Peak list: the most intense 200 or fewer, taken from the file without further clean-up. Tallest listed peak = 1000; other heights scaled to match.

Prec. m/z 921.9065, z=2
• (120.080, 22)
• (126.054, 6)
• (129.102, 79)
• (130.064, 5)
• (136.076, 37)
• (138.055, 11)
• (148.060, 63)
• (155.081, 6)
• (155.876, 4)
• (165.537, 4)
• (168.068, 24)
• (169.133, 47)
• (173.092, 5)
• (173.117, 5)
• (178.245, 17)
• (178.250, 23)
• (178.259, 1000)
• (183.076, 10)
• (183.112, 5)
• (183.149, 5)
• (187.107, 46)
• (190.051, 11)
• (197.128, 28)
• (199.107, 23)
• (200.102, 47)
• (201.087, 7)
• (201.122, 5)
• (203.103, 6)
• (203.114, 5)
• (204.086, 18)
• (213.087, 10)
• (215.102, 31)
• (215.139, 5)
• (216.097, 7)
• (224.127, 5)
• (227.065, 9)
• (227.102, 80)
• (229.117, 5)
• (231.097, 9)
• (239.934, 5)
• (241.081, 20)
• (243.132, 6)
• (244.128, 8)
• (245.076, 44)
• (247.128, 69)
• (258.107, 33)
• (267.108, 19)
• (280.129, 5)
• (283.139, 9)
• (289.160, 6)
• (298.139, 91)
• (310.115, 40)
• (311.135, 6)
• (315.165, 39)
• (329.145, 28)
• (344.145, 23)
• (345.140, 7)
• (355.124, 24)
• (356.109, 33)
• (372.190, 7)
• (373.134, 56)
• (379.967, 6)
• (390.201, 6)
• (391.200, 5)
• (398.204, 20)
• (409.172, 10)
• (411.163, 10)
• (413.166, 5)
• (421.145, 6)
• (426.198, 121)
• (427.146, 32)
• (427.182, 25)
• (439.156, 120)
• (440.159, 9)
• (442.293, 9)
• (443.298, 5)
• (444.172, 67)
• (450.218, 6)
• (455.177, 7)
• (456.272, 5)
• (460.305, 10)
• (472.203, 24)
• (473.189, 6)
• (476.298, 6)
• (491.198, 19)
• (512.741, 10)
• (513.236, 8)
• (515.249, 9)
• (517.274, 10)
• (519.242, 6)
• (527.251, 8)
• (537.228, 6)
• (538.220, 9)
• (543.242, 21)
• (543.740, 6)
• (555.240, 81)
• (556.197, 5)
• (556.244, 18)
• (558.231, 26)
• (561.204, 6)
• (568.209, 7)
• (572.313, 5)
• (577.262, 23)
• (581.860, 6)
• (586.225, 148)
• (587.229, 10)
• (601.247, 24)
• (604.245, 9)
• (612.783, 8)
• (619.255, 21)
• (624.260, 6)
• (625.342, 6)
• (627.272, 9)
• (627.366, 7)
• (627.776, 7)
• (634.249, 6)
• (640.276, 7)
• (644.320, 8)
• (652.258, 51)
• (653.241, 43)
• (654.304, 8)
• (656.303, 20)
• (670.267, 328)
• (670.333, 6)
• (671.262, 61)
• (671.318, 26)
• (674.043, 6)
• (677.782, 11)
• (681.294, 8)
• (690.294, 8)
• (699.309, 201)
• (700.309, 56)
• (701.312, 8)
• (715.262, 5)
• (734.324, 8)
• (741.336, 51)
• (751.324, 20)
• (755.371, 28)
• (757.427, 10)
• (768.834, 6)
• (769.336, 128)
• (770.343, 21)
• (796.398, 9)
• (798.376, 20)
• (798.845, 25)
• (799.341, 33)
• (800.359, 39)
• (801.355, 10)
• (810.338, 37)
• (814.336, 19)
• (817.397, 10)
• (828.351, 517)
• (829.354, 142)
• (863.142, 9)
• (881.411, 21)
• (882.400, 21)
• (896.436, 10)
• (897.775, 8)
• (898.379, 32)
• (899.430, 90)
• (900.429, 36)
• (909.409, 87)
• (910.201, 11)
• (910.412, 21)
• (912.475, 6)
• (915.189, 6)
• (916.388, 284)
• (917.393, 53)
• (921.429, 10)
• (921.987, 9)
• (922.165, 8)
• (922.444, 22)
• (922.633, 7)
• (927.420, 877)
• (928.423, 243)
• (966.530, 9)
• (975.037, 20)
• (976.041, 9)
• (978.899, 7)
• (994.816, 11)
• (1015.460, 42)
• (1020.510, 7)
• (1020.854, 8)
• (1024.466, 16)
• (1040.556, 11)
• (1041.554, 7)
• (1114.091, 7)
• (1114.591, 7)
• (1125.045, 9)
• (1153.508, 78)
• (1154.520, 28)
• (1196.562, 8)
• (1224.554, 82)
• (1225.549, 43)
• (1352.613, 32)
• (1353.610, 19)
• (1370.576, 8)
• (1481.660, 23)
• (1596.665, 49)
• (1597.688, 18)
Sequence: GDHEFLEVPEAQEDVE
Certainty: very high, 99%
Modifications: none
Theoretical neutral mass: 1841.7956 Da
Share of listed intensity explained: 68%
Cleavages seen: 13 of 15
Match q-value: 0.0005
Species: Homo sapiens
Residues the ladder does not order: G1-H3
Matched peaks:
148.06,y1
247.13,y2
491.20,y4
619.26,y5
690.29,y6
916.39,y8
1015.46,y9
310.12,b3
439.16,b4
586.23,b5
699.31,b6
828.35,b7
927.42,b8
1024.47,b9
512.74,b9^2
1153.51,b10
577.26,b10^2
1224.55,b11
612.78,b11^2
1352.61,b12
1481.66,b13
741.34,b13^2
1596.67,b14
798.85,b14^2
229.12,y2-H2O
344.15,y3-H2O
473.19,y4-H2O
601.25,y5-H2O
898.38,y8-H2O
421.15,b4-H2O
568.21,b5-H2O
681.29,b6-H2O
810.34,b7-H2O
909.41,b8-H2O
411.16,a4
558.23,a5
671.32,a6
800.36,a7
899.43,a8
1196.56,a11
169.13,int VP-CO
173.09,int EA-CO
183.08,int EA-H2O
187.11,int DV-CO
197.13,int VP
199.11,int PE-CO
200.10,int AQ
201.09,int EA
215.10,int DV
215.14,int LE-CO
227.07,int ED-H2O
227.10,int PE
243.13,int LE
245.08,int ED
258.11,int QE
267.11,int HE
280.13,int PEA-H2O
298.14,int PEA
311.14,int EAQ-H2O
329.15,int EAQ
355.12,int QED-H2O
372.19,int EFL-H2O
373.13,int QED
390.20,int EFL
426.20,int PEAQ
444.17,int AQED
472.20,int QEDV
519.24,int EFLE
555.24,int PEAQE
670.27,int PEAQED
120.08,immonium F
440.16,b4 iso1
556.24,int PEAQE iso1
587.23,b5 iso1
700.31,b6 iso1
701.31,b6 iso2
799.34,b14^2 iso1
829.35,b7 iso1
900.43,a8 iso1
910.41,b8-H2O iso1
917.39,y8 iso1
928.42,b8 iso1
1154.52,b10 iso1
1225.55,b11 iso1
1353.61,b12 iso1

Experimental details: Sample species: Homo sapiens. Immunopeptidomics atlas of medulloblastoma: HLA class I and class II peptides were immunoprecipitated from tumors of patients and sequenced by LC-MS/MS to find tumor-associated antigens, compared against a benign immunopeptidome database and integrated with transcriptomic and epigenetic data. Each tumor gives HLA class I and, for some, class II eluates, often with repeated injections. The peptides were measured without protease digestion. Spectra were acquired by HCD fragmentation; the instrument was Orbitrap Fusion Lumos.